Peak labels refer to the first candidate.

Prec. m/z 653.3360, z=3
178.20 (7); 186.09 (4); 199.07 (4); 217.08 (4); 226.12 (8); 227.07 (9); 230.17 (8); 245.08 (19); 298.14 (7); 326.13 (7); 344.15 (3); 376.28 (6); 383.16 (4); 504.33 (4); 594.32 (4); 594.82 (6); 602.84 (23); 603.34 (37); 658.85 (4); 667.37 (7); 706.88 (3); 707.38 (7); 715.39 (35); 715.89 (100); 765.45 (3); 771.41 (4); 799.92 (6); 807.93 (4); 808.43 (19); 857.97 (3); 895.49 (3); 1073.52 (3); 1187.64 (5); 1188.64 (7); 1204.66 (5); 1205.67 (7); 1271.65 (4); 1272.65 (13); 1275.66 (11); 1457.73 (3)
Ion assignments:
ion	m/z
y1 +K[TMT6plex]	376.28
y2 +Q	504.33
y4 +NF	765.45
y8	1204.66
y8^2+	602.84
y10^2+ +PQ	715.39
y12^2+ +GQ	807.93
b2 +ED	245.08
b3 +V	344.15
y8-NH3	1187.64
y8-NH3^2+	594.32
y10-NH3^2+	706.88
b2-H2O	227.07
b3-H2O	326.13
b4-H2O	383.16
a2	217.08
intact tag	230.17
y8-NH3^2+ 13C	594.82
y8-NH3 13C	1188.64
What it could be:
#1 EDVGQPQPGRENFQK[TMT6plex] | 0.99
Modified residues: a TMT 6/10/11-plex tag on K15 | Calculated monoisotopic mass: 1956.9856 Da | Bonds covered: 7 of 14 | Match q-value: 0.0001 | From protein: Transgelin-2 (Tagln2, Q9WVA4) | Taxon: Mus musculus | Precursor neutral mass: 1956.986 Da | Order taken from the database: E1-D2, G4-Q5, P6-Q7, P8-E11, N12-F13

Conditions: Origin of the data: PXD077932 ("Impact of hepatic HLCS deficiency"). Sample origin: Mus musculus. Conditions of this sample: run type: fraction series; material: liver; genotype: Hlcs floxed; time: 24 h fasted; tmt mix: eGFP-injected control and iCre-injected Hlcs liver knockout; fraction: 4. Proteins were subjected to digestion with trypsin. Precursors were fragmented using HCD; instrument: Orbitrap Fusion Lumos.